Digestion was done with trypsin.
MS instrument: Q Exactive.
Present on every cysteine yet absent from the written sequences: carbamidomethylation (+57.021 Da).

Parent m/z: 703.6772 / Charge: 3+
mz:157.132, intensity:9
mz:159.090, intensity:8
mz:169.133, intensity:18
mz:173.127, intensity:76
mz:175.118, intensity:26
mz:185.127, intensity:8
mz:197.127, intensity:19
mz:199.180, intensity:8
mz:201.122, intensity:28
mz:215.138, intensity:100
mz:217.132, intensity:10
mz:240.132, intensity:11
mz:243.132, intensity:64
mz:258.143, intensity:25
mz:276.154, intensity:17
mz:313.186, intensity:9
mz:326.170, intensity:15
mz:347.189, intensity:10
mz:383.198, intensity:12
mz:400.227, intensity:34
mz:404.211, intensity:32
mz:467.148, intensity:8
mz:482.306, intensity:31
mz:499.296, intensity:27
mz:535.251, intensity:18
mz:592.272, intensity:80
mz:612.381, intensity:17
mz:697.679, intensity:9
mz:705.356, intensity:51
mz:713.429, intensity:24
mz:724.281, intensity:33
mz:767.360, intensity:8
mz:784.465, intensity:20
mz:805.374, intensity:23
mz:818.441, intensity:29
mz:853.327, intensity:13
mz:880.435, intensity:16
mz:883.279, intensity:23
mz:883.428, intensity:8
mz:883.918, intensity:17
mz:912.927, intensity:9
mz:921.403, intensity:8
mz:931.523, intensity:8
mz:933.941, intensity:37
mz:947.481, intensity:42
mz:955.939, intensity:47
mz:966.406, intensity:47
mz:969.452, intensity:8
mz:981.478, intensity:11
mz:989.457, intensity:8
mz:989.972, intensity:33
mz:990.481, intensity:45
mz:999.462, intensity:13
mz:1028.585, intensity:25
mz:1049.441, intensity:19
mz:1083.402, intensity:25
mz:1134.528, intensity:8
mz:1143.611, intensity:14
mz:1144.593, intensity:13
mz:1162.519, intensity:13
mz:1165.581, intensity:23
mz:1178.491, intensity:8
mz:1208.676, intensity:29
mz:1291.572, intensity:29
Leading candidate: IETGVGNTGDPVEIIGMGAEK, carrying a sodium ion in place of a proton (+21.982 Da) at an undetermined site (90%)
Precursor neutral mass: 2108.010 Da
Peak annotations:
PV-CO internal 169.133
PV internal 197.127
a2 215.138
b2 243.132
y2-H2O 258.143
y2 276.154
b3-H2O 326.170
y3 347.189
y4 404.211
y5 535.251
y6 592.272
y7 705.356
y16²⁺ 805.374
y8 818.441
y19²⁺ 933.941
y9 947.481
b10 966.406
y20-H2O²⁺ 989.457
a12 1134.528
y11 1143.611
b12 1162.519
b13 1291.572